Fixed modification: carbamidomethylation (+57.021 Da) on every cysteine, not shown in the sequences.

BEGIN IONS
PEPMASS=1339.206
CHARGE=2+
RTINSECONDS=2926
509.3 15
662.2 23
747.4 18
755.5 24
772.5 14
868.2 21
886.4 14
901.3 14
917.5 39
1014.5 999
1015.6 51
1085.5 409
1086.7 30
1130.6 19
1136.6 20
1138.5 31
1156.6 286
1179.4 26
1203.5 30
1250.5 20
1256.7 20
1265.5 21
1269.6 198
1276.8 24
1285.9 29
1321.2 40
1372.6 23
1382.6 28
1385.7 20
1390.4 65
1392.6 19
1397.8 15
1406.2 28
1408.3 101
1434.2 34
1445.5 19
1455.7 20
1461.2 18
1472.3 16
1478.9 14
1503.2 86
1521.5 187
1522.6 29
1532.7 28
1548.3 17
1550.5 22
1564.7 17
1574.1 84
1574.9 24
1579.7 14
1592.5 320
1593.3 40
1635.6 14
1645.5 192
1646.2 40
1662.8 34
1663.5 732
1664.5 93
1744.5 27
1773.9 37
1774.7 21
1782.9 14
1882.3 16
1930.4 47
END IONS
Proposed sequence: SAIAGVYDETCQIIAAPGITSIADLK
Probability: 0.90
Competing matches: none in contention
Chemical formula: C117H193N29O40S; Matched intensity: 78%; Backbone bonds with an ion: 9 of 25; Source protein: NMT1/THI5 like protein (CLNEO_06100, A0A136WJ87); Residues: 126-151; Neutral mass: 2676.397 Da; Specificity: one end was not made by the enzyme
Annotated peaks:
  747.4 y7
  917.5 y9
  1014.5 y10
  1085.5 y11
  1156.6 y12
  1269.6 y13
  1382.6 y14
  1203.5 y23++
  662.2 b7
  1408.3 b13
  1521.5 b14
  1592.5 b15
  1663.5 b16
  1138.5 y12-H2O
  1390.4 b13-H2O
  1645.5 b16-H2O
  1015.6 y10 13C
  1522.6 b14 13C
  1593.3 b15 13C
  1664.5 b16 13C

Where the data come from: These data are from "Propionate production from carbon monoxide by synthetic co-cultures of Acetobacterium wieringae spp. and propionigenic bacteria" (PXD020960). Species in the dataset: Acetobacterium wieringae and Anaerotignum neopropionicum DSM 3847. Digestion was done with trypsin. Acquisition: CID on LTQ Orbitrap. Fragment m/z values are accurate only to about 0.5.